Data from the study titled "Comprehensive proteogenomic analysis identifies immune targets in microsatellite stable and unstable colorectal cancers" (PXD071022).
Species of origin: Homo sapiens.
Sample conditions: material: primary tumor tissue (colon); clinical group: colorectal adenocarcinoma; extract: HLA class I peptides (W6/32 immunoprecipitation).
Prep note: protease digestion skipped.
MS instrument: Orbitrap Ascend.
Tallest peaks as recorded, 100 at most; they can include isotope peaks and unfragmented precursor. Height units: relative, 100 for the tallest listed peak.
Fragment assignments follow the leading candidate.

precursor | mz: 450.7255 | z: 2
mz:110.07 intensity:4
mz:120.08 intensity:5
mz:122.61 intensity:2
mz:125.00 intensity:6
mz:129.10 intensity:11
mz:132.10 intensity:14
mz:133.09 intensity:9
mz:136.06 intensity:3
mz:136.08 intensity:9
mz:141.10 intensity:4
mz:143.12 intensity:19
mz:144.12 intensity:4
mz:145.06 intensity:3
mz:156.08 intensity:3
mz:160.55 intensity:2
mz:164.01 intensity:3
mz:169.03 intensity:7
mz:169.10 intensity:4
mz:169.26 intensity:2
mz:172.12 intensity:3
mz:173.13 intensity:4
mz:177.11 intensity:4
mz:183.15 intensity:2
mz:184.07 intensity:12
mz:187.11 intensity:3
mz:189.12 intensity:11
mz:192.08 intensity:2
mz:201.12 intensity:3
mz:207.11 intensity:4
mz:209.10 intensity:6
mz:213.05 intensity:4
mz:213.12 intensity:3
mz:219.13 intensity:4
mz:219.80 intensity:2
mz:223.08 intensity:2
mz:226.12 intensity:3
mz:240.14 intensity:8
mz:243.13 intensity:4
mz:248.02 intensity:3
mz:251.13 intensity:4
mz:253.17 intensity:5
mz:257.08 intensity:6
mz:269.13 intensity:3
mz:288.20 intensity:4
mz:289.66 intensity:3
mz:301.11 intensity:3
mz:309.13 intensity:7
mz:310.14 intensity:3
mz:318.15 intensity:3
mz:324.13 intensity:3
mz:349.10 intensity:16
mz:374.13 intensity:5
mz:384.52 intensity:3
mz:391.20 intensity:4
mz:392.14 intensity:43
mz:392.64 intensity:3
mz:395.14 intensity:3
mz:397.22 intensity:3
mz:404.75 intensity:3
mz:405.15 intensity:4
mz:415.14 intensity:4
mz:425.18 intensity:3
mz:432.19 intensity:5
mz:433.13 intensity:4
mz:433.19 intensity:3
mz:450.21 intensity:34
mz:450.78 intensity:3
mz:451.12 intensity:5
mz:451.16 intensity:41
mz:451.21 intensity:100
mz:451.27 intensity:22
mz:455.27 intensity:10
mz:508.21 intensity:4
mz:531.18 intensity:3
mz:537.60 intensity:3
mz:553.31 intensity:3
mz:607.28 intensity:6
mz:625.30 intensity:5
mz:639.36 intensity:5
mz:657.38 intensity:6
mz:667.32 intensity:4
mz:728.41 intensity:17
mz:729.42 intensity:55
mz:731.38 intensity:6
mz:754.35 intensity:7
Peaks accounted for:
132.10	y1
189.12	y2
209.10	b2
324.13	b3
425.18	b4
625.30	b6
508.21	b5-H2O
607.28	b6-H2O
110.07	imm(H)
Putative IDs:
1. AHDTTVSGL (90%)
Mods: none; Precursor error: +1.8 ppm; Share of listed intensity explained: 8%; Bonds covered: 6 of 8; Organism: Homo sapiens; Measured neutral mass: 899.436 Da